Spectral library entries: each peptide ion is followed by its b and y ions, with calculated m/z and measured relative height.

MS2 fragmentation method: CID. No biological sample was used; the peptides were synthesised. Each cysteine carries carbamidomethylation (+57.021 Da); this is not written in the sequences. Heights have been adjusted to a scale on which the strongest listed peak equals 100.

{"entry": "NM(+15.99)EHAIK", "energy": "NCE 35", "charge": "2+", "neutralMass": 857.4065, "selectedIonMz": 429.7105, "m_z": [597.336, 712.308, 372.689, 262.086, 468.293, 599.224, 147.113, 331.234, 260.197, 391.128, 528.187, 744.371], "y": [100, 76, 50, 32, 32, 32, 26, 26, 21, 21, 18, 6], "annotation": ["y5", "b6", "y6++", "b2", "y4", "b5", "y1", "y3", "y2", "b3", "b4", "y6"]}

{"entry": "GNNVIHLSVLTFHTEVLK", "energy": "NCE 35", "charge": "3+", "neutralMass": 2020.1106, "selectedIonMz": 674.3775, "m_z": [818.975, 762.433, 938.010, 868.509, 726.414, 881.468, 974.531, 873.483, 925.530, 589.356, 693.903, 488.308, 831.934, 544.311, 385.183, 716.888, 1087.615, 363.711, 934.510, 437.245, 637.361, 1047.595, 1273.715, 286.115, 635.326, 748.410, 767.412, 574.825, 835.442, 1386.799, 359.265, 498.267, 593.845, 648.359, 1148.642, 1186.683, 1295.711, 260.197, 524.301], "y": [100, 48, 26, 21, 18, 18, 18, 17, 16, 11, 11, 9, 9, 8, 7, 7, 7, 6, 6, 5, 5, 5, 5, 4, 4, 4, 4, 3, 3, 3, 2, 2, 2, 2, 2, 2, 2, 1, 1], "annotation": ["y14++", "y13++", "b17++", "y15++", "y6", "b16++", "y8", "y7", "y16++", "y5", "y12++", "y4", "b15++", "y9++", "b4", "b13++", "y9", "y6++", "b9", "y7++", "y11++", "b10", "y11", "b3", "b6", "b7", "b14++", "b11++", "b8", "y12", "y3", "b5", "y10++", "b12++", "b11", "y10", "b12", "y2", "b10++"]}

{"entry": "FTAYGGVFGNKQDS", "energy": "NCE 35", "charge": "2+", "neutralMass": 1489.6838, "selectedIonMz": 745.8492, "m_z": [693.328, 843.404, 795.363, 648.295, 1008.474, 635.814, 621.791, 696.335, 672.315, 951.453, 1142.563, 1171.538, 477.230, 1014.468, 894.432, 591.273, 597.267, 1242.575, 349.135, 483.224, 586.273, 1270.621, 476.230, 540.245, 571.785, 320.160, 504.741, 900.425, 249.123], "y": [100, 37, 29, 23, 23, 20, 17, 16, 13, 12, 9, 9, 7, 7, 6, 5, 5, 5, 4, 4, 4, 4, 3, 3, 3, 2, 2, 2, 1], "annotation": ["b13++", "b8", "y7", "y6", "y10", "b12++", "y12++", "b7", "y13++", "y9", "b11", "y11", "y4", "b10", "y8", "y5", "b6", "y12", "y3", "b4", "y11++", "b12", "y9++", "b5", "b11++", "b3", "y10++", "b9", "b2"]}

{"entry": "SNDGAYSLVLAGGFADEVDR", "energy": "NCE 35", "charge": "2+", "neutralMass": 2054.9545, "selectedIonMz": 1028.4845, "m_z": [965.432, 1149.553, 1036.469, 1248.622, 908.411, 1448.738, 1091.537, 907.416, 704.321, 633.284, 851.389, 1148.558, 1361.706, 518.257, 984.969, 1352.648, 1611.801, 808.347, 1205.580, 1423.685, 389.214, 1020.500, 1538.712, 1667.755, 445.168, 518.738, 608.231, 695.263, 1766.823, 1881.850, 870.434], "y": [100, 68, 37, 32, 31, 19, 17, 16, 15, 11, 9, 9, 8, 7, 5, 5, 5, 4, 4, 4, 3, 3, 3, 3, 2, 2, 2, 2, 2, 2, 1], "annotation": ["y9", "y11", "y10", "y12", "y8", "y14", "b11", "b9", "y6", "y5", "y7", "b12", "y13", "y4", "y19++", "b14", "y15", "b8", "b13", "b15", "y3", "b10", "b16", "b17", "b5", "y10++", "b6", "b7", "b18", "b19", "y17++"]}

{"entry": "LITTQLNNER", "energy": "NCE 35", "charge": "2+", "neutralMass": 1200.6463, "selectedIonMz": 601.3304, "m_z": [975.485, 488.246, 645.331, 532.247, 874.438, 773.390, 557.329, 670.413, 227.175, 418.204, 328.223, 304.162, 544.788, 387.199, 784.456, 898.499, 429.271, 1027.542, 437.723, 175.119], "y": [100, 78, 66, 51, 36, 35, 22, 20, 18, 13, 11, 9, 7, 6, 6, 6, 4, 4, 3, 1], "annotation": ["y8", "y8++", "y5", "y4", "y7", "y6", "b5", "b6", "b2", "y3", "b3", "y2", "y9++", "y6++", "b7", "b8", "b4", "b9", "y7++", "y1"]}

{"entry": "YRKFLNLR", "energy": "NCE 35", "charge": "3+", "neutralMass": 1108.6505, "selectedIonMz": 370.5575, "m_z": [402.246, 515.330, 298.171, 288.203, 448.267, 354.713, 175.119, 468.277, 595.335, 258.169, 320.172, 331.703, 473.801, 662.398, 395.750, 708.419, 224.637, 411.735], "y": [100, 40, 37, 33, 26, 23, 21, 11, 9, 5, 5, 5, 5, 5, 4, 4, 2, 2], "annotation": ["y3", "y4", "b4++", "y2", "b3", "b5++", "y1", "b7++", "b4", "y4++", "b2", "y5++", "y7++", "y5", "y6++", "b5", "b3++", "b6++"]}

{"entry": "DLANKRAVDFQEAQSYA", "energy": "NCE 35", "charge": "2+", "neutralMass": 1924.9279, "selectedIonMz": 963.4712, "m_z": [983.527, 905.958, 868.500, 793.900, 918.947, 943.416, 837.416, 1258.654, 1387.696, 1458.734, 1130.595, 769.432, 813.897, 729.870, 796.347, 698.394, 1384.649, 694.352, 849.416, 468.209, 539.246, 629.831, 668.289, 1586.792, 492.267, 756.876, 1157.511, 1228.548, 565.801, 1512.744], "y": [100, 70, 54, 48, 48, 31, 28, 27, 26, 24, 22, 17, 14, 10, 10, 9, 9, 8, 7, 5, 4, 3, 3, 3, 2, 2, 2, 2, 1, 1], "annotation": ["b9", "y16++", "b8", "b14++", "b16++", "y8", "b15++", "b11", "b12", "b13", "b10", "b7", "y14++", "b13++", "y7", "b6", "y12", "b12++", "y15++", "y4", "y5", "b11++", "y6", "b14", "b9++", "y13++", "y10", "y11", "b10++", "y13"]}

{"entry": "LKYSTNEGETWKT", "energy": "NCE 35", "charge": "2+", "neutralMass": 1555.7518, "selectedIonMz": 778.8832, "m_z": [1315.580, 1309.606, 719.354, 1152.517, 722.341, 1022.479, 721.352, 1123.527, 562.267, 405.250, 836.415, 1065.485, 535.287, 593.329, 964.437, 707.372, 850.394, 242.186, 434.240, 492.282, 664.330, 248.160, 511.743, 655.307, 658.294, 533.246, 893.436, 576.762], "y": [100, 66, 61, 44, 34, 28, 27, 22, 17, 16, 16, 16, 14, 12, 12, 11, 10, 9, 6, 6, 5, 4, 4, 4, 3, 2, 2, 1], "annotation": ["y11", "b11", "b12++", "y10", "y12++", "b9", "y6", "b10", "b10++", "b3", "b7", "y9", "y4", "b5", "y8", "b6", "y7", "b2", "y3", "b4", "y5", "y2", "b9++", "b11++", "y11++", "y9++", "b8", "y10++"]}

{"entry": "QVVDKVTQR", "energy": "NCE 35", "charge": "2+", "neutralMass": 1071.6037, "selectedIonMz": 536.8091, "m_z": [631.389, 845.484, 404.225, 503.294, 746.416, 423.246, 316.198], "y": [100, 100, 75, 75, 75, 50, 25], "annotation": ["y5", "y7", "y3", "y4", "y6", "y7++", "y5++"]}

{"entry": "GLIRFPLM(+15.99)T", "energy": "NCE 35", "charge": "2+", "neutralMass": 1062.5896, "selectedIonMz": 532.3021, "m_z": [472.773, 440.298, 797.503, 587.366, 477.238, 624.306, 267.101, 780.407, 447.249, 893.491, 503.791, 944.539, 284.197, 399.255, 684.419], "y": [100, 16, 14, 11, 10, 9, 6, 6, 5, 4, 3, 2, 1, 1, 1], "annotation": ["b8++", "b4", "b7", "b5", "y4", "y5", "y2", "y6", "y7++", "y7", "y8++", "b8", "b3", "b7++", "b6"]}

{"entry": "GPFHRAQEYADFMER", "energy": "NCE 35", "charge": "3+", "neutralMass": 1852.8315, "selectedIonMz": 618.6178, "m_z": [776.852, 850.386, 579.278, 582.270, 636.791, 768.334, 708.322, 462.228, 543.759, 697.297, 931.398, 397.706, 840.367, 710.326, 435.202, 595.310, 775.846, 1060.440, 439.209, 594.753, 794.406, 333.677, 530.724, 666.347, 923.448, 298.159, 466.203, 302.150, 304.162, 898.912, 1086.512, 291.639, 349.152, 630.272, 1259.536, 1157.549], "y": [100, 57, 56, 52, 47, 41, 38, 37, 36, 36, 25, 21, 16, 13, 10, 9, 9, 9, 7, 7, 7, 6, 6, 6, 6, 5, 4, 3, 3, 3, 3, 2, 2, 2, 2, 1], "annotation": ["y12++", "y13++", "b10++", "y4", "b11++", "y6", "y11++", "b8++", "b9++", "y5", "y7", "b7++", "b14++", "b12++", "y3", "b5", "b13++", "y8", "b4", "y9++", "b7", "b6++", "y8++", "b6", "b8", "b5++", "y7++", "b3", "y2", "y14++", "b9", "y4++", "y5++", "y10++", "y10", "b10"]}